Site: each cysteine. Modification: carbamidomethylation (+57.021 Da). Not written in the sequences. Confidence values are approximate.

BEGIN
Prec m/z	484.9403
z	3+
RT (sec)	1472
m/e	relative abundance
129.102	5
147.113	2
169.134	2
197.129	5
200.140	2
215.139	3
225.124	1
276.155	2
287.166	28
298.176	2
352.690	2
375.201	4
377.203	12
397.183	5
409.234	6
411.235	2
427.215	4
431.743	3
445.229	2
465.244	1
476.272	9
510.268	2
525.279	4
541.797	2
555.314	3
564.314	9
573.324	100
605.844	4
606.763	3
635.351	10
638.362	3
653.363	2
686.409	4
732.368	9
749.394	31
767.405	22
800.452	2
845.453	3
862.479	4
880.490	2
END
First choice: ELKPGGANIPVTEK - 99%
Monoisotopic mass: 1451.7984 Da
Precursor mass error: +0.5 ppm
Intensity explained: 87%
Backbone bonds with an ion: 9 of 13
Order not fixed by the main ion series: E1-L2, P4-A7
Explained peaks: 147.11 y1 +K, 276.16 y2 +E, 377.20 y3 +T, 476.27 y4 +V, 573.32 y5 +P, 287.17 y5^2+, 686.41 y6 +I, 800.45 y7 +N, 541.80 y11^2+, 605.84 y12^2+ +K, 653.36 b7, 767.41 b8 +N, 880.49 b9 +I, 129.10 y1-H2O, 555.31 y5-H2O, 225.12 b2-H2O, 564.31 b6-H2O, 635.35 b7-H2O, 749.39 b8-H2O, 375.20 b8-H2O^2+, 862.48 b9-H2O, 431.74 b9-H2O^2+, 215.14 a2, 169.13 internal PV-CO, 197.13 internal PV, 298.18 internal PVT, 397.18 internal PGGAN, 510.27 internal PGGANI

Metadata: Sample conditions: run type: standard. Fragment ions were generated by HCD. The peptides are synthetic standards.